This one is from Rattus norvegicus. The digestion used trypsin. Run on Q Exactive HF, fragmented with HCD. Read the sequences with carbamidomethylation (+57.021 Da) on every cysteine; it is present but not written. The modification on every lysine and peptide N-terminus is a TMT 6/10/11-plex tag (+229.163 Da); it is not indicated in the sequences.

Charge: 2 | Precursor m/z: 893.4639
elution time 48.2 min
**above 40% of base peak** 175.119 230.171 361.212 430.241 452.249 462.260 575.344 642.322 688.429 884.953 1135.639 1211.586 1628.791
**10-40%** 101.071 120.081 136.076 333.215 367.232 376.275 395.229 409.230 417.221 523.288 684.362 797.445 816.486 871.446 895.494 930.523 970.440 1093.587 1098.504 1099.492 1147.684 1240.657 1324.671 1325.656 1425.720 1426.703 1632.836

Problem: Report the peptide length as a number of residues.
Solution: Length: 12 residues.

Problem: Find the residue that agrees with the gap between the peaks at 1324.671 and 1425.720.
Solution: It works out to 101.049, which fits threonine (T) (residue mass 101.048).

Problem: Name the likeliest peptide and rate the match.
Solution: MTILQNYFEQNR
Conf.: very strong, 99%
Close rivals: none

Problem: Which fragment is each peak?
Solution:
- 101.071: imm. Q
- 120.081: imm. F
- 136.076: imm. Y
- 175.119: y1
- 230.171: whole tag
- 333.215: a1
- 361.212: b1
- 417.221: y3
- 462.260: b2
- 575.344: b3
- 688.429: b4
- 816.486: b5
- 884.953: precursor-NH3++
- 930.523: b6
- 970.440: y7
- 1093.587: b7
- 1098.504: y8
- 1211.586: y9
- 1240.657: b8
- 1324.671: y10
- 1425.720: y11

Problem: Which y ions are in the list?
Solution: y1, y3, y7, y8, y9, y10 and y11.

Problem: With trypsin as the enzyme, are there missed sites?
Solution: No missed cleavages.

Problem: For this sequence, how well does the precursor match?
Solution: By calculation the m/z is 893.4614, which means an error of +2.8 ppm.

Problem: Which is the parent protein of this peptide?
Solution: V-type proton ATPase subunit G (Atp6v1g1, B2GUV5), residues 81 to 92.